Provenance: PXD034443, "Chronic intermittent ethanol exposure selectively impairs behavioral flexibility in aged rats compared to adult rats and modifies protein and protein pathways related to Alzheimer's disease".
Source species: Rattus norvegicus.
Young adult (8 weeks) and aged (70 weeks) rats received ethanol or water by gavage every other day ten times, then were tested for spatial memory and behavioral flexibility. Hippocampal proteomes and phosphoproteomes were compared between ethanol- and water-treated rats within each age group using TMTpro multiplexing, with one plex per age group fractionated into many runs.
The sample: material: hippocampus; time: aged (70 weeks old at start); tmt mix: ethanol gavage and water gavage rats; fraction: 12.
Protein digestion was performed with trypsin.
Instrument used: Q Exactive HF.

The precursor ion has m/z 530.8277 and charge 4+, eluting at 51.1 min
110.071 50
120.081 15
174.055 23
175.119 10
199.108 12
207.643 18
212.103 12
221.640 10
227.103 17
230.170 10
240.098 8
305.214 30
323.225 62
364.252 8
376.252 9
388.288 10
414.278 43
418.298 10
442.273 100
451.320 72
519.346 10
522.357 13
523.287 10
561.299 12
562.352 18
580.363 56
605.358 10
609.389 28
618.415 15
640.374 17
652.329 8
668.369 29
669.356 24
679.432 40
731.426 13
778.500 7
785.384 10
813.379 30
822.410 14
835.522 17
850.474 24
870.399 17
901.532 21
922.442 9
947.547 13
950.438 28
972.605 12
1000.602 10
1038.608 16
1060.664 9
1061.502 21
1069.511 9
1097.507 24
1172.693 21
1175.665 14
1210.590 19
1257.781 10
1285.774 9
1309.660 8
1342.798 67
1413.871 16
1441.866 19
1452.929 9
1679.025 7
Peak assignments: 305.214 is intact tag | 451.320 is y1 | 562.352 is y2-H2O | 580.363 is y2 | 679.432 is y3 | 778.500 is y4 | 1342.798 is b6 | 1413.871 is a7 | 1441.866 is b7
Rank 1: [+304.2071]-YLSQK[+304.2071]NVVEK[+304.2071] [very strong]
Chemical formula: C78[13C]21H165N17[15N]6O26; Theoretical neutral mass: 2119.2823 Da; Intensity explained: 24%; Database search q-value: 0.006; Neutral mass: 2119.282 Da; Order not shown by the fragments: Y1-N6